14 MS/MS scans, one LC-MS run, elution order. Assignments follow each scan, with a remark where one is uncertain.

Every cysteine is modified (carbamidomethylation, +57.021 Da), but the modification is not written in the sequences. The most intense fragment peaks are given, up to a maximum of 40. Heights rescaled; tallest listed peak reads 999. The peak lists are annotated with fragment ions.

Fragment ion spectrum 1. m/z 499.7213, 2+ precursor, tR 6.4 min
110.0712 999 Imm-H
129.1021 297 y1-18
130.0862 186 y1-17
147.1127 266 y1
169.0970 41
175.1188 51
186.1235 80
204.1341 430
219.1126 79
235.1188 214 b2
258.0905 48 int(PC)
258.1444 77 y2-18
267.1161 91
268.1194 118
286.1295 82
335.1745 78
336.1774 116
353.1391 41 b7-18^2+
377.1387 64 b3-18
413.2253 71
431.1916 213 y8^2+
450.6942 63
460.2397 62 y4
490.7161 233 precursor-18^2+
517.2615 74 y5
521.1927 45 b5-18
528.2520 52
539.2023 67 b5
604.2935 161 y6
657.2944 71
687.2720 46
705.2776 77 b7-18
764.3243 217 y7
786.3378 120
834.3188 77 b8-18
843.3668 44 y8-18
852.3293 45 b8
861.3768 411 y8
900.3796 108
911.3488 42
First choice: HPCSGPSEK
Posterior probability: 0.99
Precursor error: -0.7 ppm
Bonds covered: 6 of 8
Source protein: Retinal-specific phospholipid-transporting ATPase ABCA4 (ABCA4, F1MWM0)
Protein positions: 1301-1309
Taxon: Bos taurus
Precursor neutral mass: 997.428 Da

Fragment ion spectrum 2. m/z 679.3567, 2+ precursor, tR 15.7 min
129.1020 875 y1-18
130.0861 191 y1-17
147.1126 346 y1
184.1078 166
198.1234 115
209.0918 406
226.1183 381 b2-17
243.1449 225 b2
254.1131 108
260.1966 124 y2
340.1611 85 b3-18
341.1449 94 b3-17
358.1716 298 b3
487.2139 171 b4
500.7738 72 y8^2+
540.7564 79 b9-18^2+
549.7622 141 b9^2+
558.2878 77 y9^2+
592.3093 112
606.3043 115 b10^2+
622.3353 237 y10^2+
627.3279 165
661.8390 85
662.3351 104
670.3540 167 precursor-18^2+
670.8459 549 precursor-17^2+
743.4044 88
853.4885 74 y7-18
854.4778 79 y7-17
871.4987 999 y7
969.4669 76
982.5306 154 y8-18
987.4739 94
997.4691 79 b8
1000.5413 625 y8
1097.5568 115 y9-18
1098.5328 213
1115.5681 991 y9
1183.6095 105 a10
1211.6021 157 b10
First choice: NKDEPQRETLK
Posterior probability: 0.99
Precursor error: -0.7 ppm
Bonds covered: 7 of 10
Source protein: CD9 antigen (CD9, P30932)
Protein positions: 132-142
Taxon: Bos taurus
Precursor neutral mass: 1356.699 Da

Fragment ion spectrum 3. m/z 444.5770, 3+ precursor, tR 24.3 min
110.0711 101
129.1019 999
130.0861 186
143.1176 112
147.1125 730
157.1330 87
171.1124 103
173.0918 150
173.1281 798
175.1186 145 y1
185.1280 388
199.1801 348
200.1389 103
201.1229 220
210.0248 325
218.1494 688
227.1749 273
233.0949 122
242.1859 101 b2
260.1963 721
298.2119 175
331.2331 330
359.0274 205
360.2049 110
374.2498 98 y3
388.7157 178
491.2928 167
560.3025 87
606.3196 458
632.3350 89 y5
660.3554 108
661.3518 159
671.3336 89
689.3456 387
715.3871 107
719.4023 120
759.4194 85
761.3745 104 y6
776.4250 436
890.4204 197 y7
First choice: KLTVEEEEAKR
Posterior probability: 0.90
Precursor error: -0.1 ppm
Bonds covered: 6 of 10
Source protein: Sodium/calcium exchanger 1 (SLC8A3, E1BM32)
Protein positions: 641-651
Taxon: Bos taurus
Precursor neutral mass: 1330.709 Da

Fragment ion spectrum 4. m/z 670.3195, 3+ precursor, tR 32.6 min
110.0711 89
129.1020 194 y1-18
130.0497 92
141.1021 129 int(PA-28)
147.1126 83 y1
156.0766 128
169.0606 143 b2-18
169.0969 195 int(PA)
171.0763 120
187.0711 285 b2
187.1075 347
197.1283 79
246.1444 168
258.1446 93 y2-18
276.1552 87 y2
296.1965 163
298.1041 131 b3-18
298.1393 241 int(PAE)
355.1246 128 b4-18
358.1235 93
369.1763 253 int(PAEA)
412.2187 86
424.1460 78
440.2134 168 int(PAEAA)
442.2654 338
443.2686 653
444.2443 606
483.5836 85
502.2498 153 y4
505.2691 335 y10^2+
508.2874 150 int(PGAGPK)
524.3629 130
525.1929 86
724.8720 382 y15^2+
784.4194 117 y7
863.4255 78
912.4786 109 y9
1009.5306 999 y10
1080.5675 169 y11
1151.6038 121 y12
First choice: EGEGSTPAEAAPGAGPKPEEK
Posterior probability: 0.99
Precursor error: -0.9 ppm
Bonds covered: 10 of 20
Source protein: Neuromodulin (GAP43, P06836)
Protein positions: 82-102
Taxon: Bos taurus
Precursor neutral mass: 2007.937 Da

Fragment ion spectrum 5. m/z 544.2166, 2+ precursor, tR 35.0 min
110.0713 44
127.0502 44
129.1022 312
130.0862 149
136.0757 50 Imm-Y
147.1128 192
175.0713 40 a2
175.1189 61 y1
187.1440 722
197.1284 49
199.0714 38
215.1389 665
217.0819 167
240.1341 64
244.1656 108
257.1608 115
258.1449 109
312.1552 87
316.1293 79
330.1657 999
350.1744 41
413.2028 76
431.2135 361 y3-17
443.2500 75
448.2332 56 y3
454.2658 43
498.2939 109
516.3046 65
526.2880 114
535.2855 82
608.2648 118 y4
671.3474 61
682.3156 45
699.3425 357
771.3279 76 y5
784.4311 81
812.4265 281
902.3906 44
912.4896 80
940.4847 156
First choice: DSNYCLCR
Posterior probability: 0.90
Precursor error: -3.3 ppm
Bonds covered: 4 of 7
Source protein: Acid sensing ion channel subunit 2 (ASIC2, A0A3Q1LNV5)
Protein positions: 407-414
Taxon: Bos taurus
Precursor neutral mass: 1086.419 Da

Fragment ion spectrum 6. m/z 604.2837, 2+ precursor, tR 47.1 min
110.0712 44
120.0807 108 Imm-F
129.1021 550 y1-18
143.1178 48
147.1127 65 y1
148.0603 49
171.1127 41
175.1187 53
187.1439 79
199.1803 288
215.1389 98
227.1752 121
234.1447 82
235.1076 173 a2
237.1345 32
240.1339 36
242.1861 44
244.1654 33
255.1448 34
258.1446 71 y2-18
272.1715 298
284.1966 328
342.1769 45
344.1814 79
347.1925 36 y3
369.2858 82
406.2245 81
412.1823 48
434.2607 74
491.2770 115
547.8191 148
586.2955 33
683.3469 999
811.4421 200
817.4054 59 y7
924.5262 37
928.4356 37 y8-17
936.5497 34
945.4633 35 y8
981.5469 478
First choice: DFQDNLQAEK
Posterior probability: 0.90
Precursor error: +1.0 ppm
Bonds covered: 4 of 9
Source protein: Rod cGMP-specific 3',5'-cyclic phosphodiesterase subunit alpha (PDE6A, P11541)
Protein positions: 67-76
Taxon: Bos taurus
Precursor neutral mass: 1206.553 Da
Probable co-eluting peptide: IIGLKPQGEPR [z=2] - 175.12 y1, 227.18 b2, 272.17 y2, 284.20 b3, 586.30 y5, 683.35 y6, 811.44 y7, 924.53 y8, 936.55 b9, 981.55 y9

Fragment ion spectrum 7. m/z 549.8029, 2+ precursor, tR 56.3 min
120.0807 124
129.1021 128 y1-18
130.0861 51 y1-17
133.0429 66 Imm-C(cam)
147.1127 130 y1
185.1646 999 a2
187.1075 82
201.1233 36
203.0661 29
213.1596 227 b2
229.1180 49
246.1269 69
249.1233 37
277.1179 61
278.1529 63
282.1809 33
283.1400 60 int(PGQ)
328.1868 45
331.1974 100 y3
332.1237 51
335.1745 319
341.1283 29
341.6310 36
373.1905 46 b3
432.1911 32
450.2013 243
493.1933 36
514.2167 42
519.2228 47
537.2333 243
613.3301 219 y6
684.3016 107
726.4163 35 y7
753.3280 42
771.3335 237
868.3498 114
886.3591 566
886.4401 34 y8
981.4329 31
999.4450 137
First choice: LVCLPGQPSK
Posterior probability: 0.99
Precursor error: +0.8 ppm
Bonds covered: 5 of 9
Source protein: Bardet-Biedl syndrome 9 (BBS9, A0AAA9S9K9)
Protein positions: 533-542
Taxon: Bos taurus
Precursor neutral mass: 1097.591 Da

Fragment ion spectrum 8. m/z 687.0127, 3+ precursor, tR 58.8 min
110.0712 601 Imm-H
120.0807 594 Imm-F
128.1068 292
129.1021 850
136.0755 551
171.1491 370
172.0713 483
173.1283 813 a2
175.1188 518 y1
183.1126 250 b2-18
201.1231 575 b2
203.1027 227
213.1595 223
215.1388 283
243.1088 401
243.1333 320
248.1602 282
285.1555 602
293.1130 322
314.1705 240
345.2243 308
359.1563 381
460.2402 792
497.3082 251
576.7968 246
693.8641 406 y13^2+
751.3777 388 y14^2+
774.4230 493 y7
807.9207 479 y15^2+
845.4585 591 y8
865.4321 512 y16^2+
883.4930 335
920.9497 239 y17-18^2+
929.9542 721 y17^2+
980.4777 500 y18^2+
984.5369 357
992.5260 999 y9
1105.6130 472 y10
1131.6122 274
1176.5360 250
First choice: VTEDLDSGHLFAGGTQQKR
Posterior probability: 0.99
Precursor error: +1.6 ppm
Bonds covered: 11 of 18
Source protein: Retinal-specific phospholipid-transporting ATPase ABCA4 (ABCA4, F1MWM0)
Protein positions: 1276-1294
Taxon: Bos taurus
Precursor neutral mass: 2058.016 Da

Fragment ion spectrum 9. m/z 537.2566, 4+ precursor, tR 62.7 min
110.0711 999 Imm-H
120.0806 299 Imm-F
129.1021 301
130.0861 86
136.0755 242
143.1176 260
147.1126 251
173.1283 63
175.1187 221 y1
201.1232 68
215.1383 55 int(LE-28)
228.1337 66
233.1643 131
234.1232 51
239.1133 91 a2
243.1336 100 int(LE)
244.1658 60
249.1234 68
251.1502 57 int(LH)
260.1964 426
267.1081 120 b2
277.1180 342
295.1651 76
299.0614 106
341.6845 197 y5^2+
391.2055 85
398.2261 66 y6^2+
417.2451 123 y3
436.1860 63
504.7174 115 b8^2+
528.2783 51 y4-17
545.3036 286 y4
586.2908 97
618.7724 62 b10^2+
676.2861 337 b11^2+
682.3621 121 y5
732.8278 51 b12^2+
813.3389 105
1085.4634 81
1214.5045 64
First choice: HEAHRDFDVEDLHQLER
Posterior probability: 0.99
Precursor error: -0.7 ppm
Bonds covered: 8 of 16
Source protein: Regulator of G-protein signaling 9-binding protein (RGS9BP, Q8MJG0)
Protein positions: 136-152
Taxon: Bos taurus
Precursor neutral mass: 2144.997 Da

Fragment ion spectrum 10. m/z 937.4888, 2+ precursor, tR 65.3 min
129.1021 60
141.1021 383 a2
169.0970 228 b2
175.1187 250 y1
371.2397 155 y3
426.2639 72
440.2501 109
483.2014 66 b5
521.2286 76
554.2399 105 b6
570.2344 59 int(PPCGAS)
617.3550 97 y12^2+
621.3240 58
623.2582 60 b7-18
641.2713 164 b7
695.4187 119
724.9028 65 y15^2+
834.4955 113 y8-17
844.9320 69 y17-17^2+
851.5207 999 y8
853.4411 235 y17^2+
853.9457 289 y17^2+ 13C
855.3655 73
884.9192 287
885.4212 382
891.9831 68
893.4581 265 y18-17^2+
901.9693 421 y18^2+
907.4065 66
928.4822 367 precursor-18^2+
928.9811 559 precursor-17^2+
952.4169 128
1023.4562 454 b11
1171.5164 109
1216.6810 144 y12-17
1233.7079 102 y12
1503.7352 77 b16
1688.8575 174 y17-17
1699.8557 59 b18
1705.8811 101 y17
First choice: APPCGASPGLDGGPLRPVR
Posterior probability: 0.99
Precursor error: +0.1 ppm
Bonds covered: 9 of 18
Source protein: Sodium/potassium/calcium exchanger 1 (SLC24A1, A0A3Q1M073)
Protein positions: 643-661
Taxon: Bos taurus
Precursor neutral mass: 1872.963 Da

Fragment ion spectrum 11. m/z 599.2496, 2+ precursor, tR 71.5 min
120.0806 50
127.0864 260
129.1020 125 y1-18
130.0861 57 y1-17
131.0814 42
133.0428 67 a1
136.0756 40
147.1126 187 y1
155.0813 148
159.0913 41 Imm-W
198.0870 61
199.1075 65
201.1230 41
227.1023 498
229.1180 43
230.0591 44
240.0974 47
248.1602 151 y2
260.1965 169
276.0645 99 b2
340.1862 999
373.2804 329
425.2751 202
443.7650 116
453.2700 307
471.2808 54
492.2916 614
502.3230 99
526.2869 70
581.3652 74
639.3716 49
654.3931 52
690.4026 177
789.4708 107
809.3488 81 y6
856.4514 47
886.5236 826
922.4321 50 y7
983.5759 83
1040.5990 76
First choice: CDIDEWMTK
Posterior probability: 0.90
Precursor error: +0.4 ppm
Bonds covered: 4 of 8
Source protein: Retinoschisin (RS1, F1MPS1)
Protein positions: 142-150
Taxon: Bos taurus
Precursor neutral mass: 1196.485 Da

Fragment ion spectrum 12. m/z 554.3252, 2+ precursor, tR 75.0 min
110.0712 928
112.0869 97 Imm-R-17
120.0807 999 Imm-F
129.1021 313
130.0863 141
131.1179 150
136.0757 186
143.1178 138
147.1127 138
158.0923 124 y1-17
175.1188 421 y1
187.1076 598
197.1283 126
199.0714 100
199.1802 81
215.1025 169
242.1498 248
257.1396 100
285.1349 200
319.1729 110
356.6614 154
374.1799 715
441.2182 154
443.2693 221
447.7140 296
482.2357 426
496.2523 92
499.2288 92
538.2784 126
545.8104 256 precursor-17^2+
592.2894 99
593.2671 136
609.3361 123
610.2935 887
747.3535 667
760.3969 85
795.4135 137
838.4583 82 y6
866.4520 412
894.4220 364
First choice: RLFQQFLR
Posterior probability: 0.90
Precursor error: +0.9 ppm
Bonds covered: 2 of 7
Source protein: Rhodopsin kinase GRK1 (GRK1, P28327)
Protein positions: 70-77
Taxon: Bos taurus
Precursor neutral mass: 1106.636 Da

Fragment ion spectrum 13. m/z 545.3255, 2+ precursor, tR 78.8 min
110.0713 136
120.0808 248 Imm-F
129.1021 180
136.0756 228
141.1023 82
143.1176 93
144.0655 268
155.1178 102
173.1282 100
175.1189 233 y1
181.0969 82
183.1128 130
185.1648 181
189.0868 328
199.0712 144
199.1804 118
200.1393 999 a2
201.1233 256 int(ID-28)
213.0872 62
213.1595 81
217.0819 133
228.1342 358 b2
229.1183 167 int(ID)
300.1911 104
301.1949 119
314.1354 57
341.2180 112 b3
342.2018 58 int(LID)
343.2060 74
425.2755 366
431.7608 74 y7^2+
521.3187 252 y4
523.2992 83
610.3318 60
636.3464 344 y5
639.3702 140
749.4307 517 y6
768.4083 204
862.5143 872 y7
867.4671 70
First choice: NILIDFAKR
Posterior probability: 0.99
Precursor error: +2.0 ppm
Bonds covered: 5 of 8
Source protein: hexokinase (HK1, A0A3Q1M0F0)
Protein positions: 834-842
Taxon: Bos taurus
Precursor neutral mass: 1088.636 Da

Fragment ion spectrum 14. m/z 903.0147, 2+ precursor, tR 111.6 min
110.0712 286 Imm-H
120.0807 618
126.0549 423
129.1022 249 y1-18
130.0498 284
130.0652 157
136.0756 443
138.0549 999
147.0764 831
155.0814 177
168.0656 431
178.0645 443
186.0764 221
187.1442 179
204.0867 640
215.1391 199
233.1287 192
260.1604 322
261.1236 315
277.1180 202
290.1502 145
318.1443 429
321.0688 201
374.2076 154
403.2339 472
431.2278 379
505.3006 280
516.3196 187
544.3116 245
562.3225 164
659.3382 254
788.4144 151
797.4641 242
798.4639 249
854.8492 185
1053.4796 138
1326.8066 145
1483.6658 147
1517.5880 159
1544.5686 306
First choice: LGASPLHVDLATLQELK
Posterior probability: 0.60
Precursor neutral mass: 1804.015 Da

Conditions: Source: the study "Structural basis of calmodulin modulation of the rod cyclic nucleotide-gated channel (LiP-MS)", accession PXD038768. organism=Bos taurus. Recorded for this sample: material: rod outer segment membranes. Cleavage enzyme: trypsin. MS instrument: Orbitrap Exploris 480 | fragmentation: HCD.